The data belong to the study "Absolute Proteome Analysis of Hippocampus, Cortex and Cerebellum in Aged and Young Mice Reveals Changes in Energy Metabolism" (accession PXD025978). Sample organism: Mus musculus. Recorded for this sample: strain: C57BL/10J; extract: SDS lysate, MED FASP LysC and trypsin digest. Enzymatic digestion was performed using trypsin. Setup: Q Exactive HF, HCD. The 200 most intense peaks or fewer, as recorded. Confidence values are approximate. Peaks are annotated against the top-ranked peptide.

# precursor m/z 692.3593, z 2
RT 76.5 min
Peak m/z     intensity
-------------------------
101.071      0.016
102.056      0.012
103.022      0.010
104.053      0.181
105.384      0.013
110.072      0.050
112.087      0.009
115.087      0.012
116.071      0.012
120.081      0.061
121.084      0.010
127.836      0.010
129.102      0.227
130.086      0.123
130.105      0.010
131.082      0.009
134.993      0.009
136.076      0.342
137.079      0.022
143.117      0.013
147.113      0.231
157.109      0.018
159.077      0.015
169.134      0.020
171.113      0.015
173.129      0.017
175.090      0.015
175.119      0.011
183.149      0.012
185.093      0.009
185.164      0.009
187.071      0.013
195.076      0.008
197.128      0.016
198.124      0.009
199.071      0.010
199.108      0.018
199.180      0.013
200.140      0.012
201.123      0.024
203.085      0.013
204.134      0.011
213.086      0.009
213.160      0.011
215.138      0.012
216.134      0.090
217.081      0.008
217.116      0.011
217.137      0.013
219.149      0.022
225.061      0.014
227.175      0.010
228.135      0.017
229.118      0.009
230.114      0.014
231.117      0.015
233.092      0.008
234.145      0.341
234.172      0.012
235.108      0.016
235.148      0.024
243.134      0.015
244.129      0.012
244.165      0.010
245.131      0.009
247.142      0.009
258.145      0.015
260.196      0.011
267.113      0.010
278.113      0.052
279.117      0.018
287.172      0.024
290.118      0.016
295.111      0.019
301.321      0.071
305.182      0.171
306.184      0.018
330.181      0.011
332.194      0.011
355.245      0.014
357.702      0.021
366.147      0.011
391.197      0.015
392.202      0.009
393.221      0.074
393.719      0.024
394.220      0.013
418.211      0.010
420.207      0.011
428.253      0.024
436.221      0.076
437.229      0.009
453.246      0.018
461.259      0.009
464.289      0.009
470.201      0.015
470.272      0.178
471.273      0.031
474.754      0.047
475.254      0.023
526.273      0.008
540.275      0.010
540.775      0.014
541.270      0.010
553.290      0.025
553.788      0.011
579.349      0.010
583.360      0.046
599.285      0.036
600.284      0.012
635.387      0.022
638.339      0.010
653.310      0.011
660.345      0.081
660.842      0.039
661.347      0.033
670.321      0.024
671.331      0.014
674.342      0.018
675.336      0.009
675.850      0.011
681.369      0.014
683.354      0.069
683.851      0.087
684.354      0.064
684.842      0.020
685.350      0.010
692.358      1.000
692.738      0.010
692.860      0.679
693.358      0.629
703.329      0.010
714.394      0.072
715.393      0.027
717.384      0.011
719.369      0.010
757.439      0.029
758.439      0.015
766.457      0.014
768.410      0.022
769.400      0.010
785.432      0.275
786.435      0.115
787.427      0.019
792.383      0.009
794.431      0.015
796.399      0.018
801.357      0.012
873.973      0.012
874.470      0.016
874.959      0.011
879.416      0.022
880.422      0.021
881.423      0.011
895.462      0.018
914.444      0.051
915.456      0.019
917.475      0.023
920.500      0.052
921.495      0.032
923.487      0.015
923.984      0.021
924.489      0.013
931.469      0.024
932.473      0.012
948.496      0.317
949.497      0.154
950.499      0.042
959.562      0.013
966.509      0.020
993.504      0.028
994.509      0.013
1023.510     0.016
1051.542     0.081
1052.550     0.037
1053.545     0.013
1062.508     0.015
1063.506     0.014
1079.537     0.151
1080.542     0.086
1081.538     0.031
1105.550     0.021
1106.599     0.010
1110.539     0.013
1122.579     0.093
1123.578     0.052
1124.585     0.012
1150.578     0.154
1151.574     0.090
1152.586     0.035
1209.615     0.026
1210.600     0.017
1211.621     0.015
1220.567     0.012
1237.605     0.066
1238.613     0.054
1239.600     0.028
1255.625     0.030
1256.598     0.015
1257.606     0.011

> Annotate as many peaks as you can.
104.053 (Imm-M); 112.087 (Imm-R-NH3); 129.102 (y1-H2O); 130.086 (y1-NH3); 130.105 (y1-H2O iso1); 131.082 (int AS-CO); 136.076 (Imm-Y); 137.079 (Imm-Y iso1); 147.113 (y1); 159.077 (int AS); 175.090 (int MA-CO); 201.123 (int DL-CO); 203.085 (int MA); 216.134 (y2-H2O); 217.116 (y2-NH3); 217.137 (int LM-CO); 229.118 (int DL); 234.145 (y2); 235.108 (int AY); 235.148 (y2 iso1); 245.131 (int LM); 287.172 (y3-H2O); 290.118 (int MAS); 295.111 (int YM); 305.182 (y3); 306.184 (y3 iso1); 355.245 (b3); 357.702 (b6++); 366.147 (int MAY); 393.221 (b7++); 393.719 (b7++ iso1); 394.220 (b7++ iso2); 418.211 (y4-H2O); 436.221 (y4); 453.246 (b4-NH3); 470.272 (b4); 471.273 (b4 iso1); 474.754 (b8++); 475.254 (b8++ iso1); 540.275 (b9++); 583.360 (b5); 599.285 (y5); 600.284 (y5 iso1); 670.321 (y6); 683.354 (parent-H2O++); 683.851 (parent-NH3++); 684.354 (parent-NH3++ iso1); 692.358 (parent++); 692.860 (parent++ iso1); 693.358 (parent++ iso2); 714.394 (b6); 715.393 (b6 iso1); 757.439 (a7); 758.439 (a7 iso1); 768.410 (b7-NH3); 785.432 (b7); 786.435 (b7 iso1); 801.357 (y7); 914.444 (y8); 920.500 (a8); 931.469 (b8-NH3); 932.473 (b8-NH3 iso1); 948.496 (b8); 949.497 (b8 iso1); 950.499 (b8 iso2); 1051.542 (a9); 1052.550 (a9 iso1); 1053.545 (a9 iso2); 1062.508 (b9-NH3); 1063.506 (b9-NH3 iso1); 1079.537 (b9); 1080.542 (b9 iso1); 1081.538 (b9 iso2); 1110.539 (y10-H2O); 1122.579 (a10); 1123.578 (a10 iso1); 1124.585 (a10 iso2); 1150.578 (b10); 1151.574 (b10 iso1); 1152.586 (b10 iso2); 1209.615 (a11); 1220.567 (b11-NH3); 1237.605 (b11); 1238.613 (b11 iso1)

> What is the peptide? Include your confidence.
RVVDLMAYMASK
Confidence in the match: 99%

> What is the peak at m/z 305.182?
That's y3 at m/z 305.182, in other words the last 3 residues (ASK), charge 1+.

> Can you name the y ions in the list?
y1, y2, y3, y4, y5, y6, y7 and y8.